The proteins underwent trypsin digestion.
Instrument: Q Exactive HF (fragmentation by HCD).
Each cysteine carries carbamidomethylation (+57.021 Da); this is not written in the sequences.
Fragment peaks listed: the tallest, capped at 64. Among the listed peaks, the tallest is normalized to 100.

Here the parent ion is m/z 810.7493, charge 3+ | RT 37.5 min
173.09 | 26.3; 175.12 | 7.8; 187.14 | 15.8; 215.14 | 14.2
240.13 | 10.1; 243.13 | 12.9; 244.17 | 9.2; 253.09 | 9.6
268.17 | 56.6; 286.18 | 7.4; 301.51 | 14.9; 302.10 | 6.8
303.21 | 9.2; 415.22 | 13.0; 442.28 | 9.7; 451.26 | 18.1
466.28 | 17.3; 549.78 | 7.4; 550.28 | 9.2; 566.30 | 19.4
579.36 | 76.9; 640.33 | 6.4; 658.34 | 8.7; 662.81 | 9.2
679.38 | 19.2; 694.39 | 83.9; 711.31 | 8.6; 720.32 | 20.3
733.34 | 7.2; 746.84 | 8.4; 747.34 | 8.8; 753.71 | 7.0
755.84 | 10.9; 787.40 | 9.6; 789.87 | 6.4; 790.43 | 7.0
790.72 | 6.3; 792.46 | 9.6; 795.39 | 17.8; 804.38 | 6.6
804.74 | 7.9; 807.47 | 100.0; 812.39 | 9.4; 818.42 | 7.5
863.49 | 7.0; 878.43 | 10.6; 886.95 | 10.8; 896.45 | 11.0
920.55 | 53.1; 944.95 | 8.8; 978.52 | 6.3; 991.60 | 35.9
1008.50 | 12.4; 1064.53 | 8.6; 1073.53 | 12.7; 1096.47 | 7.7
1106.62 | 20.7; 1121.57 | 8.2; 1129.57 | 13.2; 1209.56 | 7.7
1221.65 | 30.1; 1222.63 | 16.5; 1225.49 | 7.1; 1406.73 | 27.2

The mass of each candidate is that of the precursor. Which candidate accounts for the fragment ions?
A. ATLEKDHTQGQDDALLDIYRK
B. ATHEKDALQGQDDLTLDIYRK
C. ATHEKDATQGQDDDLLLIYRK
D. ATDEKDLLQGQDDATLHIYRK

ATLEKDHTQGQDDALLDIYRK, labeled A. Matches among the b and y ions: 25 for A, 9 for B, 6 for C and 6 for D.

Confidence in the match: confident
Labelled peaks: b2 173.09; internal-TL-CO 187.14; internal-TL 215.14; internal-LE 243.13; internal-DH 253.09; b3-H2O 268.17; b3 286.18; internal-DDA 302.10; y2 303.21; b4 415.22; y3 466.28; y4 579.36; b6-H2O 640.33; b6 658.34; b12++ 662.81; y5 694.39; b13-H2O++ 711.31; b13++ 720.32; b14-H2O++ 746.84; b14-NH3++ 747.34; b14++ 755.84; y6-NH3 790.43; b7 795.39; p-H2O+++ 804.74; y6 807.47; b15++ 812.39; y14++ 818.42; b8-H2O 878.43; y15++ 886.95; b8 896.45; y7 920.55; y8 991.60; y17++ 1008.50; b19++ 1064.53; y9 1106.62; y19++ 1129.57; y10 1221.65; y12 1406.73